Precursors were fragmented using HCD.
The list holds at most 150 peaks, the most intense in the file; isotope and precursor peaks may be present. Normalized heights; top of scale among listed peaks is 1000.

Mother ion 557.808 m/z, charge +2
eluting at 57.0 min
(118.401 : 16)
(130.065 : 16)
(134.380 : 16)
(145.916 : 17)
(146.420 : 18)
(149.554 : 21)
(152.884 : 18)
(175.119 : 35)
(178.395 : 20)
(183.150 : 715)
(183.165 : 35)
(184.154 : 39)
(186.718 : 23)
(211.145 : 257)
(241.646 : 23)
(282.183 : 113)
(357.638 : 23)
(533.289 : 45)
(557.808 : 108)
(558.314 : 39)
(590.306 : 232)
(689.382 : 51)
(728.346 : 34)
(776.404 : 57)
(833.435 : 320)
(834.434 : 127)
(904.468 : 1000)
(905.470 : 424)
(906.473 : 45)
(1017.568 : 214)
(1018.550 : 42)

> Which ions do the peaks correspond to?
* 175.119 = y1
* 183.150 = a2
* 184.154 = a2 13C
* 211.145 = b2
* 282.183 = b3
* 533.289 = y5
* 557.808 = precursor++
* 558.314 = precursor++ 13C
* 590.306 = y6
* 689.382 = y7
* 776.404 = y8
* 833.435 = y9
* 834.434 = y9 13C
* 904.468 = y10
* 905.470 = y10 13C
* 906.473 = y10 13C2
* 1017.568 = y11

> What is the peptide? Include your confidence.
1) PIAGSVGMGVAR | very strong

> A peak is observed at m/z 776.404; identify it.
The ion y8 gives the peak at m/z 776.404; it corresponds to the last 8 residues (SVGMGVAR), charge 1+.

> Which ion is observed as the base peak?
The peak at m/z 904.468 is the ion y10, which here means the last 10 residues (AGSVGMGVAR), charge 1+.